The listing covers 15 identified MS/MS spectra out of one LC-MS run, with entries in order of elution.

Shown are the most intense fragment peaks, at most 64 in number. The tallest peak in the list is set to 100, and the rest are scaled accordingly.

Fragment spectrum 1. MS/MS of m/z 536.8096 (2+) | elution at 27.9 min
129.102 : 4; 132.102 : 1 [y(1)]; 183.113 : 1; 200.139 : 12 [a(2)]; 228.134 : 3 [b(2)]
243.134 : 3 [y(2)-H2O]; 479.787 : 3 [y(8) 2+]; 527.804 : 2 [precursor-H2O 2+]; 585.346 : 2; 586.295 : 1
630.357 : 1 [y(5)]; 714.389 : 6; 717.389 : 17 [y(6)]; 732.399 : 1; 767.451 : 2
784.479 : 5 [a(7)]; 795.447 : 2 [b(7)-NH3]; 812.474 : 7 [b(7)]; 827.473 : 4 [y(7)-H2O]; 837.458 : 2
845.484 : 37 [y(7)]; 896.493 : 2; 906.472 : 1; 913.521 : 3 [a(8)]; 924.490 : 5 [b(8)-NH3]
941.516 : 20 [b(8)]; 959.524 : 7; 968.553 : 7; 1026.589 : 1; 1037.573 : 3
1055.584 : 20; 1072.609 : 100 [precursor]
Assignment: NLKSRNVEI - 0.99
Modifications: none; Molecular formula: C45H81N15O15; Precursor error: +0.9 ppm; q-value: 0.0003; Order taken from the database: R5-V7

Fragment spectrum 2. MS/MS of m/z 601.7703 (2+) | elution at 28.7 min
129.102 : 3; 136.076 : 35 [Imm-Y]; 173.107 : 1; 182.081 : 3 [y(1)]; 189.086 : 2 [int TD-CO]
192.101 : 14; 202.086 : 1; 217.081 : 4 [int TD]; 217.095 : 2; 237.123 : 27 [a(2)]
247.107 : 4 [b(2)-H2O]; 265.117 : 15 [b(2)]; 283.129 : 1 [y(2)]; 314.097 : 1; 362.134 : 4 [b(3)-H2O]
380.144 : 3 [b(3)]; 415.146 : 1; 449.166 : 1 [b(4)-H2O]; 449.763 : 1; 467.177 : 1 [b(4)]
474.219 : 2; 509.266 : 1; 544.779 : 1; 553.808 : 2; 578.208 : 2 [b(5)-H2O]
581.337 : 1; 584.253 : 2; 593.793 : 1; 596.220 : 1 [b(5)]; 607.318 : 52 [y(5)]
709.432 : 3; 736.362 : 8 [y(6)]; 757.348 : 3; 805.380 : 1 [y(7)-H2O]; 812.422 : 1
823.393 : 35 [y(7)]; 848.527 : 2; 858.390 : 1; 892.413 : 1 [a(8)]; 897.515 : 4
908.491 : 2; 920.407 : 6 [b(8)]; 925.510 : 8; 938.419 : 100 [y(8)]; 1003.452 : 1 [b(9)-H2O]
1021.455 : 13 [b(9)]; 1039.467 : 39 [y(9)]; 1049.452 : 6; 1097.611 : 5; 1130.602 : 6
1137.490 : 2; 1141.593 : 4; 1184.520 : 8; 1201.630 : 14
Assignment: YTDSEPRATY - 0.99
Modifications: none; Molecular formula: C52H75N13O20; Precursor error: +0.8 ppm; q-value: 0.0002; Order taken from the database: P6-A8

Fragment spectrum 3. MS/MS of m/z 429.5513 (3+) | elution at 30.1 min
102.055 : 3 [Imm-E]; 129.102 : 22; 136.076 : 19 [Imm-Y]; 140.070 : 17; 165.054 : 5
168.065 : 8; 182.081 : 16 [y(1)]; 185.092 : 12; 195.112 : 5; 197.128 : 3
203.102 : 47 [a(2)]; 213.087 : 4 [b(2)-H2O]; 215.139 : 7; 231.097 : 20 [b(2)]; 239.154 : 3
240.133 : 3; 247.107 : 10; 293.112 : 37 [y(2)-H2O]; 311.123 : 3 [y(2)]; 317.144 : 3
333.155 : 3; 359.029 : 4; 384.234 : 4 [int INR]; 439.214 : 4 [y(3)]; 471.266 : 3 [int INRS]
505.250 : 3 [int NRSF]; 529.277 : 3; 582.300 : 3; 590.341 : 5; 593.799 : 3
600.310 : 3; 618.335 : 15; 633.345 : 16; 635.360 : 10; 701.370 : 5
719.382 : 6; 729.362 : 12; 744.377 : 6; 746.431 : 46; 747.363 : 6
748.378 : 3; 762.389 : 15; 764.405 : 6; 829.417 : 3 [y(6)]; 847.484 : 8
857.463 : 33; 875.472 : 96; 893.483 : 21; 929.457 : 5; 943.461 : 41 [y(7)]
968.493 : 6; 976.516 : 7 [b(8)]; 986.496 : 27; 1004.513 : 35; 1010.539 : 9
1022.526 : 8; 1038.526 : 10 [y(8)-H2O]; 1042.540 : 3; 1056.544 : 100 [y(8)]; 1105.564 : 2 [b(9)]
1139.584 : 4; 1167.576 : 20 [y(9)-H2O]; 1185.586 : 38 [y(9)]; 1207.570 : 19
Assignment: TEINRSFKEY - 0.99
Modifications: none; Molecular formula: C57H87N15O19; Precursor error: +1.4 ppm; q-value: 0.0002; Order taken from the database: R5-F7

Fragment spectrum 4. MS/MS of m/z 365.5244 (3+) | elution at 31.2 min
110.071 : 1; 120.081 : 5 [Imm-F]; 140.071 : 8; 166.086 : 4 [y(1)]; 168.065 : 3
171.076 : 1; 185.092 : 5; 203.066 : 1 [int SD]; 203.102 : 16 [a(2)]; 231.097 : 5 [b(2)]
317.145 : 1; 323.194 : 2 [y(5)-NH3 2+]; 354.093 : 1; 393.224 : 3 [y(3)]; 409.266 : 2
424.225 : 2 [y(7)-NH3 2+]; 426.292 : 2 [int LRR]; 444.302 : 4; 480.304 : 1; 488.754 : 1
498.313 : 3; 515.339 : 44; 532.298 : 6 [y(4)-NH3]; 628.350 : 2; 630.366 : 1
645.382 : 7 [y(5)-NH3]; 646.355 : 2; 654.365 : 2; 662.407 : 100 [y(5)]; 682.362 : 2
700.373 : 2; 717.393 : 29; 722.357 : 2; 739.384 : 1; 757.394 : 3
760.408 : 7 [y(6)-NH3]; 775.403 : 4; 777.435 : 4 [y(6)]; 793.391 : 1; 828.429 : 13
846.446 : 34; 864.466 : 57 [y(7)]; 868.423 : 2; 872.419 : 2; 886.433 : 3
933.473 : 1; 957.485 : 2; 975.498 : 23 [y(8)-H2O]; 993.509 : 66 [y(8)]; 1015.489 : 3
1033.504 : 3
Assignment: TESDLRRAF - 0.99
Modifications: none; Molecular formula: C46H75N15O16; Precursor error: -0.2 ppm; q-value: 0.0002; Order taken from the database: L5-R6, R7-A8

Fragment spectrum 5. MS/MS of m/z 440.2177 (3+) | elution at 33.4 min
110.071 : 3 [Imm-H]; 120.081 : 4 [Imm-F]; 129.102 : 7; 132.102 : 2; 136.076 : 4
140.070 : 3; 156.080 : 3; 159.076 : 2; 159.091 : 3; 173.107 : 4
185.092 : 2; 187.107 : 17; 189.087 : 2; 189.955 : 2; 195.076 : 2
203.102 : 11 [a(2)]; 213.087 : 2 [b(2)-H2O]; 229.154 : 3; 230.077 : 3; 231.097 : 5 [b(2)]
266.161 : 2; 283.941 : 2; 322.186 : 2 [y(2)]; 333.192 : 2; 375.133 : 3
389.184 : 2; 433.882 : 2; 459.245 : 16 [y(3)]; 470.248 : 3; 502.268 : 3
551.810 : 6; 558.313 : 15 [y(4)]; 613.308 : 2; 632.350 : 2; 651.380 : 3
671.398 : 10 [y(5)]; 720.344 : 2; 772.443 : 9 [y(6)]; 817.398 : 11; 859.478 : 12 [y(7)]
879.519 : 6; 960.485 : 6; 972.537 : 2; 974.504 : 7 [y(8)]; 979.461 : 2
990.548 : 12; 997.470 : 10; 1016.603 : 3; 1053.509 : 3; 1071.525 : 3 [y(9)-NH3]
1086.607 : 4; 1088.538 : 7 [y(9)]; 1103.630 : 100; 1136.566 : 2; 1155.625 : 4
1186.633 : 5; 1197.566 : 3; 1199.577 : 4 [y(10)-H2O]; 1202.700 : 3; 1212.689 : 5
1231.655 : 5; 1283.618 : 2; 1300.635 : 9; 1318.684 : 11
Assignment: TENDSTLVHRF - 0.99
Modifications: none; Molecular formula: C56H87N17O20; Precursor error: -0.0 ppm; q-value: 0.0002; Order taken from the database: T1-E2, R10-F11
Another precursor seems to contribute: KEMLPSYHKW, 3+, precursor 440.23. Ions: y(2) 333.19, b(3) 389.18, y(3) 470.25, b(4) 502.27, y(5) 720.34, y(6) 817.40

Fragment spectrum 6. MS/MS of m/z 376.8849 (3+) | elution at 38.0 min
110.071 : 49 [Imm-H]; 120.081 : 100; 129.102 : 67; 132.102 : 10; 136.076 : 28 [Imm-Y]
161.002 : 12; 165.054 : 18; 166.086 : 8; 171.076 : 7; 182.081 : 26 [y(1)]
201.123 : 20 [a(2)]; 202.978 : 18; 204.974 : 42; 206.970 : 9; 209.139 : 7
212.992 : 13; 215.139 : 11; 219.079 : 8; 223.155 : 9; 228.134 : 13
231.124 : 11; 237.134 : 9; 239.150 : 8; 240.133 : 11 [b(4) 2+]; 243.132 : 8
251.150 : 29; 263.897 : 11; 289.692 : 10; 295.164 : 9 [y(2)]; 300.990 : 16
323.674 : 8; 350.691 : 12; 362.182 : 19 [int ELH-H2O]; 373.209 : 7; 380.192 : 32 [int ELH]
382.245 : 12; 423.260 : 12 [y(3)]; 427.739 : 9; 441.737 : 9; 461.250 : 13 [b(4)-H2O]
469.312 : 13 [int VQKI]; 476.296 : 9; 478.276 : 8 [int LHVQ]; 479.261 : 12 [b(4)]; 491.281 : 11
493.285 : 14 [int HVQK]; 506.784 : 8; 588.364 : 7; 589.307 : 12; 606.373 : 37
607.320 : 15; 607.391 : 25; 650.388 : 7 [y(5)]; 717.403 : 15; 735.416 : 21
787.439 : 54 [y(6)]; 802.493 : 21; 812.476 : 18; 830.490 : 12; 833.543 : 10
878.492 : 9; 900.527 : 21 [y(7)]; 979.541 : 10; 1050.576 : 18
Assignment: VELHVQKIY - 0.99
Modifications: none; Molecular formula: C53H85N13O14; Precursor error: -0.9 ppm; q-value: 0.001; Order taken from the database: V1-E2, V5-Q6

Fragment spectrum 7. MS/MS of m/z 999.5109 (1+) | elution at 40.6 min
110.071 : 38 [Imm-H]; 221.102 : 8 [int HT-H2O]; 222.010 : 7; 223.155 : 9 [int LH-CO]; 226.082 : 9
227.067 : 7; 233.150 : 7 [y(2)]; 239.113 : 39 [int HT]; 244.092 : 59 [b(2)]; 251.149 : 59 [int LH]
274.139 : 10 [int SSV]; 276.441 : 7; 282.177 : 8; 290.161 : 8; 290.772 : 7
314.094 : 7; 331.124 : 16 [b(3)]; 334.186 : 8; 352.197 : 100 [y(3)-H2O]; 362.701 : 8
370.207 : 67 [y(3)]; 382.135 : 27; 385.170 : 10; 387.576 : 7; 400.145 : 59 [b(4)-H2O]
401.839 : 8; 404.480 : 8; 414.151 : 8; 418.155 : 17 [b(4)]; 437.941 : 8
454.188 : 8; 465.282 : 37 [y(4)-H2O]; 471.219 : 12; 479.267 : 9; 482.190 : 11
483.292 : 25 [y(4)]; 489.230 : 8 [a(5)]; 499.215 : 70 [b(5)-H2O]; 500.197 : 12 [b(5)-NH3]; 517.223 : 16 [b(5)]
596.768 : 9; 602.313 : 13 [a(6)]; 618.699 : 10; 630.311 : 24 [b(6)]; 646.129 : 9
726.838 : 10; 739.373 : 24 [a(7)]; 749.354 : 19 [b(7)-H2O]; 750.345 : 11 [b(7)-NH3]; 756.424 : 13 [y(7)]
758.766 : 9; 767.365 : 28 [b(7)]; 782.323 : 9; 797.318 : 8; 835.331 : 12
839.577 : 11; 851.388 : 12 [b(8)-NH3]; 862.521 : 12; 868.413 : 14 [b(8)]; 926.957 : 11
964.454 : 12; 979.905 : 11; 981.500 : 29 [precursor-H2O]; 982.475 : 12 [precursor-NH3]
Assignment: NESSVLHTL - 0.99
Modifications: none; Molecular formula: C42H70N12O16; Precursor error: +0.3 ppm; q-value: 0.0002; Order taken from the database: N1-E2

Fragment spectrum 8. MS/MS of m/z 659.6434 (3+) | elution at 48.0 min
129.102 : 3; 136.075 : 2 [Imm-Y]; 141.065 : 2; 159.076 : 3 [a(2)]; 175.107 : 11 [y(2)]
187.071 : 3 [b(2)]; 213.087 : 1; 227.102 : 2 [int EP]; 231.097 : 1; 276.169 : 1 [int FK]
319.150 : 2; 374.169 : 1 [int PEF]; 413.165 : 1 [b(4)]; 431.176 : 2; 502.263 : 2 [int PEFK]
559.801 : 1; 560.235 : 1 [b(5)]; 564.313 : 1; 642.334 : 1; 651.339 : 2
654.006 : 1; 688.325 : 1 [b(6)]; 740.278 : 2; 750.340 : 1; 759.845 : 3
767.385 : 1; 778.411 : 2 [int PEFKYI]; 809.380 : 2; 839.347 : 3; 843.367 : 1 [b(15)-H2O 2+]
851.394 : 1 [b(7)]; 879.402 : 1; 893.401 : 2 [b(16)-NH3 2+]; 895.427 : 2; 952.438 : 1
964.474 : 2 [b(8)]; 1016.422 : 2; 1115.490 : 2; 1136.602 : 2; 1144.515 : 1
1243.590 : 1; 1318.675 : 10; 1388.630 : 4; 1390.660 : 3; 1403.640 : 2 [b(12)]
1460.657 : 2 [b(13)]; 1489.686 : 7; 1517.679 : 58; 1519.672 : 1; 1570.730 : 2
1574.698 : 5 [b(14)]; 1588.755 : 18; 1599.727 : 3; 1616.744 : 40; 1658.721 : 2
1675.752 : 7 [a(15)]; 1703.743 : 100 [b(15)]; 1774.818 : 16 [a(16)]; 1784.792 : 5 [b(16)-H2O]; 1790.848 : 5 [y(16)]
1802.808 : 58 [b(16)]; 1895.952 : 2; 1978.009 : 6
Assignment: GEPEFKYIGNMHGNEVVG - 0.99
Modifications: none; Molecular formula: C87H129N23O28S; Precursor error: -0.7 ppm; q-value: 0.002; Order taken from the database: G1-E2, P3-E4, G9-H12, V17-G18

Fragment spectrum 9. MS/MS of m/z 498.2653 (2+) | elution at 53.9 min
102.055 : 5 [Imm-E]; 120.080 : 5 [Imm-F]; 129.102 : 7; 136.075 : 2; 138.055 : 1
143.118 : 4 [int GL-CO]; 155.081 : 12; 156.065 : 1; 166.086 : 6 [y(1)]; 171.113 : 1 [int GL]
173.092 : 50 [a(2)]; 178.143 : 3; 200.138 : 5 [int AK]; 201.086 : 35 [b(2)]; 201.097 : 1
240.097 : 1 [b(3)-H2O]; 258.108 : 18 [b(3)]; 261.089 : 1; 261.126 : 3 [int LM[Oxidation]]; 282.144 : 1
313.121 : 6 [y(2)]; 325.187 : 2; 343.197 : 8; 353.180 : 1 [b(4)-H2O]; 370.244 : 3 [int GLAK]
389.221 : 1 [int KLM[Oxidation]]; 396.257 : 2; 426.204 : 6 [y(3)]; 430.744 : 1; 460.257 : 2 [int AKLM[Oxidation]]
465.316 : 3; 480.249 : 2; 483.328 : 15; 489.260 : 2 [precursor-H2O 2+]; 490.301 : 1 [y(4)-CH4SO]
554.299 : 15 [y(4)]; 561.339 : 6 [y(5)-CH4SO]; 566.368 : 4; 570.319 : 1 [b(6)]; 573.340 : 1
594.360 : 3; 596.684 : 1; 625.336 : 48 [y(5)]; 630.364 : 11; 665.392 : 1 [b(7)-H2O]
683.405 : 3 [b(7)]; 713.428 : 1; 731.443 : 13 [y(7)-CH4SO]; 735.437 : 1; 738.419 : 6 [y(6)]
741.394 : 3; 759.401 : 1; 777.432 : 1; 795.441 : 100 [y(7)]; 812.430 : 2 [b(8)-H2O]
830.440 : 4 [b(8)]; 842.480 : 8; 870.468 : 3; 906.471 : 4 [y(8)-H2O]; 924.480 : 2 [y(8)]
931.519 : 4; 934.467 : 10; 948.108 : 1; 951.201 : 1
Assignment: AEGLAKLM[Oxidation]F - 0.99
Modifications: oxidation on M8; Molecular formula: C45H74N10O13S; Precursor error: +0.3 ppm; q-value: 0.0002; Order taken from the database: none

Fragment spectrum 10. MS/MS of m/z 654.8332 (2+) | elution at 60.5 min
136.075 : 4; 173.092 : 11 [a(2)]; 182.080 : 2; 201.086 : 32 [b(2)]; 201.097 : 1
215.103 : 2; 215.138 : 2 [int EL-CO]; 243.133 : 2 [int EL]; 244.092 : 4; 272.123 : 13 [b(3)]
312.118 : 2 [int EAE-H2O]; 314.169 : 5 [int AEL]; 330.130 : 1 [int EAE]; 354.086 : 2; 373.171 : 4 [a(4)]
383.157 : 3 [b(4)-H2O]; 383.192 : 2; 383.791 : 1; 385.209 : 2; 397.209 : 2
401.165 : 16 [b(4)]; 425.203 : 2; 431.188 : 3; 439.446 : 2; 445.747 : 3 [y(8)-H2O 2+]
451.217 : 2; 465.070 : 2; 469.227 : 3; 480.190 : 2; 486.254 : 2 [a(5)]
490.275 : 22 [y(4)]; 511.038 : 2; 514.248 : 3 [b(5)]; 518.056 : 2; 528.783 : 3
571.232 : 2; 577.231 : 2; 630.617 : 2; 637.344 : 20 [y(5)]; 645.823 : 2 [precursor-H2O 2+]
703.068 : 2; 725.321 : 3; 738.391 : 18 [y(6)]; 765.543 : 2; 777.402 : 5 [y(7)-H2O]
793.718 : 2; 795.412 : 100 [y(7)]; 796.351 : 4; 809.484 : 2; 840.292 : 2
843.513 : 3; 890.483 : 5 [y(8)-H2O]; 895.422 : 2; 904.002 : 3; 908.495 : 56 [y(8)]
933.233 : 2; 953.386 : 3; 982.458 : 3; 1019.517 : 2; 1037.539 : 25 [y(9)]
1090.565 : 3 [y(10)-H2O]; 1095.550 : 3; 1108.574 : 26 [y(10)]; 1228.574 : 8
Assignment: AEAELGTFPRAF - 0.99
Modifications: none; Molecular formula: C60H89N15O18; Precursor error: +0.6 ppm; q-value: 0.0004; Order taken from the database: A1-E2, P9-F12

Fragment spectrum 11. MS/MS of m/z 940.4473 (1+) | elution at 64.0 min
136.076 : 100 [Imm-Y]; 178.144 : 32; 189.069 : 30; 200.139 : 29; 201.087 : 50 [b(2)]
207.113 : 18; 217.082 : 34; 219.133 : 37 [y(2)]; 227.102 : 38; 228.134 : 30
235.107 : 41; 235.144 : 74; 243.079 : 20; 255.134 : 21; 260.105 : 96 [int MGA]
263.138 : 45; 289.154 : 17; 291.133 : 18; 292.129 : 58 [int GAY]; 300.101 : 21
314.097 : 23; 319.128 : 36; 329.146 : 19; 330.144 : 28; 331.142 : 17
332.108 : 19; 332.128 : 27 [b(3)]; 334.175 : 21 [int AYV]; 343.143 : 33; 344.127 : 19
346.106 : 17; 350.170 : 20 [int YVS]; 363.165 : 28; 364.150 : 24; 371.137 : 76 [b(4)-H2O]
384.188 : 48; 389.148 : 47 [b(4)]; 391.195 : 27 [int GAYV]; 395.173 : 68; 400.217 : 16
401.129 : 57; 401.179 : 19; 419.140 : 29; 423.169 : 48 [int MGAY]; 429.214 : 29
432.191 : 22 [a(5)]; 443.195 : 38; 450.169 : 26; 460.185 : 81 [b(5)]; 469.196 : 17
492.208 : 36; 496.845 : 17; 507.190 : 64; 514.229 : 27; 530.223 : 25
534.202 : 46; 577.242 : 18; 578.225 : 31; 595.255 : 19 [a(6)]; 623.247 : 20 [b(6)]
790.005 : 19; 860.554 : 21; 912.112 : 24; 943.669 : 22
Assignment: AEMGAYVSL - 0.99
Modifications: none; Molecular formula: C41H65N9O14S; Precursor error: +3.0 ppm; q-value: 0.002; Order taken from the database: A1-E2, S8-L9

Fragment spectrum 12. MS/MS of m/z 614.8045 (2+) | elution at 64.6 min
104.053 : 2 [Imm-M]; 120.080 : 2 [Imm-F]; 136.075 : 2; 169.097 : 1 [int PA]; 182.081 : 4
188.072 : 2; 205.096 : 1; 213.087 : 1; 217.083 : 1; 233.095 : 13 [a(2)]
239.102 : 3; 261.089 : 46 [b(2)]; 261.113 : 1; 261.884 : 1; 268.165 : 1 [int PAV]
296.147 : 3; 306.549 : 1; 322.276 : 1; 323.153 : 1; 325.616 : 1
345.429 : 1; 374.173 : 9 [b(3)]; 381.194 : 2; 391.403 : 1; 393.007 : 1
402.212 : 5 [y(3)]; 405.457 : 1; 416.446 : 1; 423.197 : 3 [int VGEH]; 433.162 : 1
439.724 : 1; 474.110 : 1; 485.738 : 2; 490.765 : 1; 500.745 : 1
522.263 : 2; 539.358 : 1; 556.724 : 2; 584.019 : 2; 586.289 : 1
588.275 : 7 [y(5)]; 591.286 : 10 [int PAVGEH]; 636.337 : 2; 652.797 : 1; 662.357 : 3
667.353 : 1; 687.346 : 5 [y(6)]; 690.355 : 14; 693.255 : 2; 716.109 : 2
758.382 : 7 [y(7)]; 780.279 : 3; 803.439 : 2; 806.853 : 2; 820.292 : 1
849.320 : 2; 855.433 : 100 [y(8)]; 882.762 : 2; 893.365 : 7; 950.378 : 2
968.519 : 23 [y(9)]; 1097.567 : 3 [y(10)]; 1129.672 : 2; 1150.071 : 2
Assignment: MELPAVGEHVF - 0.99
Modifications: none; Molecular formula: C56H85N13O16S; Precursor error: -1.1 ppm; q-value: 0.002; Order taken from the database: G7-E8, H9-F11

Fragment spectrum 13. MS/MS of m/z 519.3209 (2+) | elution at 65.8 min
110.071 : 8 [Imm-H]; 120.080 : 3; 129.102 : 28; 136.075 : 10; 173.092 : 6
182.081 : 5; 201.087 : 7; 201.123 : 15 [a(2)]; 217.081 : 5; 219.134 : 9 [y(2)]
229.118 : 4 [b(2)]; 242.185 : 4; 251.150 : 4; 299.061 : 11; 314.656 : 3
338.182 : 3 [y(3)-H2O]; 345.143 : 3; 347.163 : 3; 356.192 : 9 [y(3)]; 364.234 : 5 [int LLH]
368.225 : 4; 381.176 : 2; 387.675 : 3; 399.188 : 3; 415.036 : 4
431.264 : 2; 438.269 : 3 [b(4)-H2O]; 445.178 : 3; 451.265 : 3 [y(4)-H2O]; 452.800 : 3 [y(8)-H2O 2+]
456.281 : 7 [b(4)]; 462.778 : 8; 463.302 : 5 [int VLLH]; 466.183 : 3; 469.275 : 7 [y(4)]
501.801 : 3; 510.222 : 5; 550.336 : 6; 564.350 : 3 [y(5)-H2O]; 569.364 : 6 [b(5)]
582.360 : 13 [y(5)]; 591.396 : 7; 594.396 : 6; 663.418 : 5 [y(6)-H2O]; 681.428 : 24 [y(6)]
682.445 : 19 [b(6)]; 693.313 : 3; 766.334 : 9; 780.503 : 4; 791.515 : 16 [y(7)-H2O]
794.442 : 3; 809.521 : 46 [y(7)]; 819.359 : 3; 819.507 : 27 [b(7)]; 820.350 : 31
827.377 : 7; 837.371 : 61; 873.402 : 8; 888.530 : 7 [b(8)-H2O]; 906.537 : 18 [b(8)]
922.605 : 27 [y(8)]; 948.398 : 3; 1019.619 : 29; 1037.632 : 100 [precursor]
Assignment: DLKVLLHSL - 0.99
Modifications: none; Molecular formula: C48H84N12O13; Precursor error: -0.8 ppm; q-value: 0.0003; Order taken from the database: none

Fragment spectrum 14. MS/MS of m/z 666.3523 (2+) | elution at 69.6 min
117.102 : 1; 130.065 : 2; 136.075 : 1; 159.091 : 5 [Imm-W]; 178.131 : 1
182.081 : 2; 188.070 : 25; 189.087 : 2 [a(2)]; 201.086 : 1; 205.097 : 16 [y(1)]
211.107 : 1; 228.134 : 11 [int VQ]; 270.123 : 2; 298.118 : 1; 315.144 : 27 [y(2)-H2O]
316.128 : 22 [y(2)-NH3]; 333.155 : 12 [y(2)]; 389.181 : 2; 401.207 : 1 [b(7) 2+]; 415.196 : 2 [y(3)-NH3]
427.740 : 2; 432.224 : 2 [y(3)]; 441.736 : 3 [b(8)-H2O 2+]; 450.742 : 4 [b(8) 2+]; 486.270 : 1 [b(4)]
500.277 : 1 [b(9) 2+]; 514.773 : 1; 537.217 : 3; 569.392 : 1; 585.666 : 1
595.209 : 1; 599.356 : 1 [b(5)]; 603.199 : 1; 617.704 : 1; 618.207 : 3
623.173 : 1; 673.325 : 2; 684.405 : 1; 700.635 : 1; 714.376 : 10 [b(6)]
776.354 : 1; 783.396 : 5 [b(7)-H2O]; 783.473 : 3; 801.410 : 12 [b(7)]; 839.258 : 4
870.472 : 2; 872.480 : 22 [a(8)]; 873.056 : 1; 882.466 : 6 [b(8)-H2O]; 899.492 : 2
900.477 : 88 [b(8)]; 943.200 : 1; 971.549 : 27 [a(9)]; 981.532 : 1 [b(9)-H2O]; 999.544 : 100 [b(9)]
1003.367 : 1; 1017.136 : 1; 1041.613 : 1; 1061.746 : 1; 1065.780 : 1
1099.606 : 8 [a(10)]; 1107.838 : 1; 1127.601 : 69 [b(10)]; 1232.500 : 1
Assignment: SELRLDSVVQW - 0.99
Modifications: none; Molecular formula: C59H94N16O19; Precursor error: +1.4 ppm; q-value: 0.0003; Order taken from the database: S1-R4

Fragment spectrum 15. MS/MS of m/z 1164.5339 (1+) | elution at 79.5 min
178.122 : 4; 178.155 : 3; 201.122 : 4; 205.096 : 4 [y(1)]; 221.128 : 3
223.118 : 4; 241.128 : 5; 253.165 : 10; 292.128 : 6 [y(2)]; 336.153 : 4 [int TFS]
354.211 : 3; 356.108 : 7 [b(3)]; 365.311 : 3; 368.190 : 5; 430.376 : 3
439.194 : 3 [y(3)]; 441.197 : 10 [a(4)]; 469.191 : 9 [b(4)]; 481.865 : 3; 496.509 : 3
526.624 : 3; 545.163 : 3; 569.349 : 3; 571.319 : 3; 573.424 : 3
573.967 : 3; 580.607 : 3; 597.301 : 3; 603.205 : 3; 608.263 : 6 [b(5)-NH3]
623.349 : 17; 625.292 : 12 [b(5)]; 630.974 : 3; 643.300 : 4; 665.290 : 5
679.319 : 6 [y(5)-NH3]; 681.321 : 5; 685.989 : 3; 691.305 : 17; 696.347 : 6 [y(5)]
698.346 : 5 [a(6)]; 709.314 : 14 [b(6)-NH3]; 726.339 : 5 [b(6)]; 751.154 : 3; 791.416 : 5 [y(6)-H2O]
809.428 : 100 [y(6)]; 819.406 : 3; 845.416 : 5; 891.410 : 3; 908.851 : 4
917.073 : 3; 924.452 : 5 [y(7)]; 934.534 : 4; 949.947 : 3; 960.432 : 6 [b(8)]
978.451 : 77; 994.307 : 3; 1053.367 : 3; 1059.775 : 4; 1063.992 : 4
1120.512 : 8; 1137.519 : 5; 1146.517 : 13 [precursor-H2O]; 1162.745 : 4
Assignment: [Gln->pyro-Glu]-QEDLRTFSW - 0.99
Modifications: cyclisation to pyroglutamate on the N-terminus; Molecular formula: C53H73N13O17; Precursor error: +1.6 ppm; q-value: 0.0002; Order taken from the database: Q1-E2

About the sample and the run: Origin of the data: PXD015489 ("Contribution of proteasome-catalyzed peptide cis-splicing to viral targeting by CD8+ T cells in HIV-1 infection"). The biological source of the sample is Homo sapiens. The sample: strain: C8166; material: T cell line cells; treatment: HIV-1 IIIB infection; extract: HLA class I-bound peptides (W6/32 immunoprecipitation). The spectra come from peptides that were not subjected to protease digestion. Mass spectrometer: Orbitrap Fusion Lumos.